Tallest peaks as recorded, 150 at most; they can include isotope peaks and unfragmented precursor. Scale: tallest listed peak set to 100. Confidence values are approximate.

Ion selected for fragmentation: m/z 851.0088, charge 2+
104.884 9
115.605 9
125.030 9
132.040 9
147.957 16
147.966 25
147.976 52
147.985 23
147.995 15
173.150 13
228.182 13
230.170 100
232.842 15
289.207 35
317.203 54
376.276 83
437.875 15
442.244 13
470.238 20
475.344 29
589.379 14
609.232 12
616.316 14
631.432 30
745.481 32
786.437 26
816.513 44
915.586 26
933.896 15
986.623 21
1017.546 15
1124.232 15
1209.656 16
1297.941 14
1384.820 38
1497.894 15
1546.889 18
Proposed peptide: [TMT6plex]-SPGPFAVANGVVK[TMT6plex]
Reliability: 0.99
Modified residues: a TMT 6/10/11-plex tag on the N-terminus and a TMT 6/10/11-plex tag on K13
Formula: C73[13C]8H131N17[15N]2O20
Share of listed intensity explained: 60%
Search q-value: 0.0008
Precursor neutral mass: 1700.003 Da
Stretches of unproven order: P2-F5, G10-V11
Peaks accounted for: 230.170 is cleaved tag; 376.276 is y1; 317.203 is b1; 816.513 is y6; 1384.820 is y12; 289.207 is a1; 745.481 is y5; 631.432 is y4; 475.344 is y2; 786.437 is b6; 915.586 is y7; 986.623 is y8; 470.238 is int(PGPFA); 1209.656 is b11-NH3

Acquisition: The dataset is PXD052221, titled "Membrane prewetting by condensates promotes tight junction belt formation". The sample under study is from Canis lupus familiaris. Sample conditions: strain: MDCK-II. enzyme=trypsin. Source instrument: Orbitrap Fusion Lumos.